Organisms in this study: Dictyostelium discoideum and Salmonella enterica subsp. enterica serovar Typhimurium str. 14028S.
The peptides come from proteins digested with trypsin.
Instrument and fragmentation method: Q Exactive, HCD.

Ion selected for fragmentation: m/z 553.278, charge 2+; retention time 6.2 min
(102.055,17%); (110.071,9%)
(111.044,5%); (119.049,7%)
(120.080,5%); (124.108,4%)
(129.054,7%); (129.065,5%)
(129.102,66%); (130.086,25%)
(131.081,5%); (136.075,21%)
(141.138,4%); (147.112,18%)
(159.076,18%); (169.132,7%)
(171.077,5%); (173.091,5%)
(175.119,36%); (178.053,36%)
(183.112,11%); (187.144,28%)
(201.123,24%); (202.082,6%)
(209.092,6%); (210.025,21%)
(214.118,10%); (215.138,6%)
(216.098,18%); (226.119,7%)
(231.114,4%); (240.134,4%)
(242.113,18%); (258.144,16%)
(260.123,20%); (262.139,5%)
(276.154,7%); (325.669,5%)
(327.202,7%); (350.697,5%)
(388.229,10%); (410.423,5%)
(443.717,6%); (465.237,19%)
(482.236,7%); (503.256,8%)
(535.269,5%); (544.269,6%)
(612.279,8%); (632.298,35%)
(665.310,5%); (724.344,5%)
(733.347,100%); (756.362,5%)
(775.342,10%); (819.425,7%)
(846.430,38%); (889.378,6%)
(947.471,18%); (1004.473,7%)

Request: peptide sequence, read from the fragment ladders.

Precursor m/z 553.278, charge 2+, neutral mass 1104.541 Da.

y ions in order from the C-terminus, measured from water plus a proton (19.018):
y1 175.119: +156.101 = R
y3 388.229: +213.110 = perhaps G + R, or N + V (order unknown)
y4 503.256: +115.027 = D
y5 632.298: +129.042 = E
y6 733.347: +101.049 = T
y7 846.430: +113.083 = L/I
y8 947.471: +101.041 = T
From: last y ion; to: whole peptide (MH+); difference: 158.08 = perhaps A + S, or G + T (order unknown)

Take a proton (1.007) as the start and read the b series from the N-terminus:
b2 159.076: +158.069 = perhaps A + S, or G + T (order unknown)
b3 260.123: +101.047 = T

Combined: [158.069 Da]TLTED[213.110 Da]R. These steps give only the mass of each gap. Each L may be isoleucine.

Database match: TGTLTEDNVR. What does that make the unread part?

The gap of 158.069 is TG, calculated 158.069.
The gap of 213.110 is NV, calculated 213.111.
Peptide mass: 1104.541 Da (calculated).

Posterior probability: 0.99
Identified fragments: {"102.055": "imm. E", "131.081": "a2", "159.076": "b2", "175.119": "y1", "242.113": "b3-H2O", "260.123": "b3", "388.229": "y3", "465.237": "y8-H2O 2+", "503.256": "y4", "544.269": "parent-H2O 2+", "632.298": "y5", "733.347": "y6", "846.430": "y7", "947.471": "y8"}